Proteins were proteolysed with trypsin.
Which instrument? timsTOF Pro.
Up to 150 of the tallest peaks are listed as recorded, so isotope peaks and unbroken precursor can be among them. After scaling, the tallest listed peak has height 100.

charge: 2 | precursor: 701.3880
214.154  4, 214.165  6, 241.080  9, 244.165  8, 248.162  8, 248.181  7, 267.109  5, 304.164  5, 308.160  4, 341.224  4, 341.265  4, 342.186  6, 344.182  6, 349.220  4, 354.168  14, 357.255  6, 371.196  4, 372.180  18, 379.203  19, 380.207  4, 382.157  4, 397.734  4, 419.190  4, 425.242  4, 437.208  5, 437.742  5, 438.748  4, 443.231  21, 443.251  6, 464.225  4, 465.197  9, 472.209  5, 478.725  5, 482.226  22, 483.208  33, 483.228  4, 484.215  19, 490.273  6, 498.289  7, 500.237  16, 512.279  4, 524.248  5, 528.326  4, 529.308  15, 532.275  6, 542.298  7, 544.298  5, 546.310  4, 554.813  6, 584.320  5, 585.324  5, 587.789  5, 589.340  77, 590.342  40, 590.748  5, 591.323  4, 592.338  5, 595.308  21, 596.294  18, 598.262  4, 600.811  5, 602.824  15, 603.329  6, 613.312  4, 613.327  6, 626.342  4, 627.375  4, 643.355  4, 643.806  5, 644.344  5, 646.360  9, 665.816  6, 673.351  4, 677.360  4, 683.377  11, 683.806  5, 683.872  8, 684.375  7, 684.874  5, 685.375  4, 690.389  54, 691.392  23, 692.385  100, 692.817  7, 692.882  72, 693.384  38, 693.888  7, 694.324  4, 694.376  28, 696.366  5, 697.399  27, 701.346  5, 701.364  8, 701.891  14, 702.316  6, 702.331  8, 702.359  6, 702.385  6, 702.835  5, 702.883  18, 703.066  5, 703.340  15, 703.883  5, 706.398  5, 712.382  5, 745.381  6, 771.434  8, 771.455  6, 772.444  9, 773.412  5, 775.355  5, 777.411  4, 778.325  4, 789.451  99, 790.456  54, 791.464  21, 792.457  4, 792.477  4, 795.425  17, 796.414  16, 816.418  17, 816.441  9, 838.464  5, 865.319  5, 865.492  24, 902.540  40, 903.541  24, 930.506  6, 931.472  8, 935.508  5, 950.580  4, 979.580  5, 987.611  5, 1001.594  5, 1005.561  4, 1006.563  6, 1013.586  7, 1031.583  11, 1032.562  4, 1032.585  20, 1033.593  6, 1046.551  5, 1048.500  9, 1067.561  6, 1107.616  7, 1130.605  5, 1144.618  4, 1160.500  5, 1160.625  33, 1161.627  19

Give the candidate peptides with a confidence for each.
QLEEIVTPIMTK - very high

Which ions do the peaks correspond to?
a2 214.154
y2 248.162
int PIM 342.186
b3-NH3 354.168
b3 371.196
int LEE 372.180
y3 379.203
y3 iso1 380.207
int TPIM 443.231
int EIVT 443.251
b4-H2O 482.226
b4-NH3 483.208
b4-H2O iso1 483.228
b4-NH3 iso1 484.215
b4 500.237
a5 585.324
y5 589.340
y5 iso1 590.342
b5-H2O 595.308
b5-NH3 596.294
b5 613.327
y6-NH3 673.351
y6 690.389
y6 iso1 691.392
prec-H2O²⁺ 692.385
prec-H2O²⁺ iso1 692.882
prec-H2O²⁺ iso2 693.384
prec-H2O²⁺ iso3 693.888
b6-H2O 694.376
b6 712.382
y7-H2O 771.434
y7 789.451
y7 iso1 790.456
y7 iso2 791.464
b7-H2O 795.425
b7-NH3 796.414
y8 902.540
y8 iso1 903.541
b9-H2O 1005.561
b9-NH3 1006.563
y9-H2O 1013.586
y9 1031.583
y10 1160.625
y10 iso1 1161.627